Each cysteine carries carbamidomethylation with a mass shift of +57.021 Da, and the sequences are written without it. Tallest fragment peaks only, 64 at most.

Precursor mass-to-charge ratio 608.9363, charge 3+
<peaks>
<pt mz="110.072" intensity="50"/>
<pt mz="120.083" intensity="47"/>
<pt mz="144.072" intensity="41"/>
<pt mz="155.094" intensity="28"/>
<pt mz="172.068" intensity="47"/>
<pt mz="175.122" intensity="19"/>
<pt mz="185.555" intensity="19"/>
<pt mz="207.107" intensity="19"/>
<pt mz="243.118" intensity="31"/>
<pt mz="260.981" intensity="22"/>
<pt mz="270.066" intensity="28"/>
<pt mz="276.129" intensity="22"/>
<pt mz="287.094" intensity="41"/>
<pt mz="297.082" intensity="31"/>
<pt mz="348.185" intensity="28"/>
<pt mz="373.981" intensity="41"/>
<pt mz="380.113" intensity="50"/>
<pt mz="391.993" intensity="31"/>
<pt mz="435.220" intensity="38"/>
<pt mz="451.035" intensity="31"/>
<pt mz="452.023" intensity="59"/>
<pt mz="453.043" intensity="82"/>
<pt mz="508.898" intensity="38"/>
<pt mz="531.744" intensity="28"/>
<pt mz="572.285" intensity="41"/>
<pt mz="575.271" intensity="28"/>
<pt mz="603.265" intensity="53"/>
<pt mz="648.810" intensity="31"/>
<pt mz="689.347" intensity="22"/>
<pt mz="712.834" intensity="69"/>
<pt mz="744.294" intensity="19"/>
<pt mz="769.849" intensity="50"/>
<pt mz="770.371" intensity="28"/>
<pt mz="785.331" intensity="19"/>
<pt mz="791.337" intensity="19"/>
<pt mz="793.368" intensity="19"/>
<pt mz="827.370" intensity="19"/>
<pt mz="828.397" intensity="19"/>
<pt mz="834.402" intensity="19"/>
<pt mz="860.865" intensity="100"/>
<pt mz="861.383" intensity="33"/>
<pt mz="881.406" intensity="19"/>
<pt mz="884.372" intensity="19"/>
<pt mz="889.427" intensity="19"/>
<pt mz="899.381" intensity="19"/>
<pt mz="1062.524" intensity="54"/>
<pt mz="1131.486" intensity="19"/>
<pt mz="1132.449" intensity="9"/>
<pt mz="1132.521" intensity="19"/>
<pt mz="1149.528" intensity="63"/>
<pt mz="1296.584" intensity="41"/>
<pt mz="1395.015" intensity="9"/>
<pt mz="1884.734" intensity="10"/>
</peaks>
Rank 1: NGDNGAFSSFQQHSSNK [high, 99%]
PTMs: none; Formula: C75H109N25O29; Calculated monoisotopic mass: 1823.7823 Da; Matched intensity: 38%; Bonds covered: 10 of 16; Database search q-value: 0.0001; Order taken from the database: N1-G2, G5-A6, S9-F10, S15-K17
Fragment matches: 348.185 -> y3+, 435.220 -> y4+, 572.285 -> y5+, 828.397 -> y7+, 531.744 -> y9++, 1149.528 -> y10+, 575.271 -> y10++, 1296.584 -> y11+, 648.810 -> y11++, 712.834 -> y13++, 769.849 -> y14++, 827.370 -> y15++, 287.094 -> b3+, 1132.521 -> y10-NH3+, 603.265 -> parent-NH3+++, 110.072 -> Imm-H, 120.083 -> Imm-F

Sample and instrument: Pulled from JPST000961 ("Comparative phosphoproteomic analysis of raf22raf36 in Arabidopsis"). Sample: Arabidopsis thaliana. The digestion used trypsin. Spectra from TripleTOF 5600.